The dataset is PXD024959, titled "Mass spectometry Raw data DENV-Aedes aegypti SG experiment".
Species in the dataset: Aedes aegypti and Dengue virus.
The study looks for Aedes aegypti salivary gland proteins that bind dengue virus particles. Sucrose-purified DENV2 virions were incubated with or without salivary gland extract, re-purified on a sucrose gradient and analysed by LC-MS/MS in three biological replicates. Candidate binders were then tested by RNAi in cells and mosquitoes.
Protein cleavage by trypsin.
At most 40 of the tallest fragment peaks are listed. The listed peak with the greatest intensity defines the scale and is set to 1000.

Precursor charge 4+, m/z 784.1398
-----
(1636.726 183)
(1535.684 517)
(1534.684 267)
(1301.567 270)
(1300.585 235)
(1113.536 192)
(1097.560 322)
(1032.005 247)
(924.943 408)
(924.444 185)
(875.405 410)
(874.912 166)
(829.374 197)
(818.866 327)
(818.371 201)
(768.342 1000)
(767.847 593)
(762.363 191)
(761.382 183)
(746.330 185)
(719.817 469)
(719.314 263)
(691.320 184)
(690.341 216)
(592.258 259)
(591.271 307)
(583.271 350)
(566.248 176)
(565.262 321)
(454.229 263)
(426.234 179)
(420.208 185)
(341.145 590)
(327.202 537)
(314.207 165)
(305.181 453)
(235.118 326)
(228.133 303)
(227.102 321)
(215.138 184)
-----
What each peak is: 305.181 -> y3+ +TGK; 420.208 -> y4+ +D; 591.271 -> y6+ +GN; 690.341 -> y7+ +V; 761.382 -> y8+ +A; 1300.585 -> y13+; 719.314 -> y14++ +H; 1534.684 -> y15+ +P; 767.847 -> y15++; 818.371 -> y16++ +T; 874.912 -> y17++ +I; 924.444 -> y18++ +V; 327.202 -> b3+ +VVQ; 228.133 -> internal AVG; 314.207 -> internal TIV; 341.145 -> internal PEN; 454.229 -> internal VQPE; 583.271 -> internal PENLE; 746.330 -> internal PENLEY; 768.342 -> y15++ iso1; 818.866 -> y16++ iso1; 924.943 -> y18++ iso1
Candidate: VVQPENLEYTIVITPHSGEEHAVGNDTGK
P(correct): 0.85
Chemical formula: C136H213N37O48 | Calculated monoisotopic mass: 3132.5364 Da | Error: -2.0 ppm | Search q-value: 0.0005 | Order taken from the database: V1-Q3, P4-I11, S17-H21, G24-N25, T27-K29